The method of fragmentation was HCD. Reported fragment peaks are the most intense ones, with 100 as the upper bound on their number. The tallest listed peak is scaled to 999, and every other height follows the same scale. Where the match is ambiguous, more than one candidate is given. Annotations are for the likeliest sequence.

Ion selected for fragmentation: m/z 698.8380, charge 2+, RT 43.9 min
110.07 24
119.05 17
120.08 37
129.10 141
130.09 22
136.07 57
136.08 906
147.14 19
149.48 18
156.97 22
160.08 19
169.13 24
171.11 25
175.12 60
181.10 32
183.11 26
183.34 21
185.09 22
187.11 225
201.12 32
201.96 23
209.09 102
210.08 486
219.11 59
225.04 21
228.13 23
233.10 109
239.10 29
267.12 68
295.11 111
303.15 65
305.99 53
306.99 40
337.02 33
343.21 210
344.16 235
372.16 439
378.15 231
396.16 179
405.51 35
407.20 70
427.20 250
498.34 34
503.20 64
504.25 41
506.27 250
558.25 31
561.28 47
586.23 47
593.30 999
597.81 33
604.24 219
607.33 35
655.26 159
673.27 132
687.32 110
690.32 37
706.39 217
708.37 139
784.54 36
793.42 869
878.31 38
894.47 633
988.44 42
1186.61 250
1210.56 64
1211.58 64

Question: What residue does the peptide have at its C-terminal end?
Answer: That is alanine (A).

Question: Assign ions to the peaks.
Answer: 136.08 imm Y, 181.10 a2+, 183.11 SI-H2O internal, 187.11 y2+, 201.12 SI internal, 209.09 b2+, 233.10 MT internal, 267.12 YM-CO internal, 295.11 YM internal, 343.21 y3+, 344.16 a3+, 372.16 b3+, 378.15 YMT-H2O internal, 396.16 YMT internal, 407.20 SYR internal, 503.20 b4+, 504.25 y9-H2O++, 506.27 y4+, 586.23 b5-H2O+, 593.30 y5+, 604.24 b5+, 673.27 b6-H2O+, 690.32 prec-NH3++, 706.39 y6+, 793.42 y7+, 894.47 y8+, 1210.56 b10+

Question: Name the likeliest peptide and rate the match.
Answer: [-17.0265]-QPYMTSISYRPA [highly likely]

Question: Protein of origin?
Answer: Keratin-associated protein 16-1 (KRTAP16-1, A8MUX0), residues 413 to 424.

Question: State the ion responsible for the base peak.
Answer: Ion: y5+. m/z: 593.30. Corresponds to the last 5 residues (SYRPA), charge 1+.

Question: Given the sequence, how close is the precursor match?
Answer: Calculation gives m/z 698.8319, hence an error of +8.7 ppm.

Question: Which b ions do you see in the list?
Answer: b2, b3, b4, b5 and b10.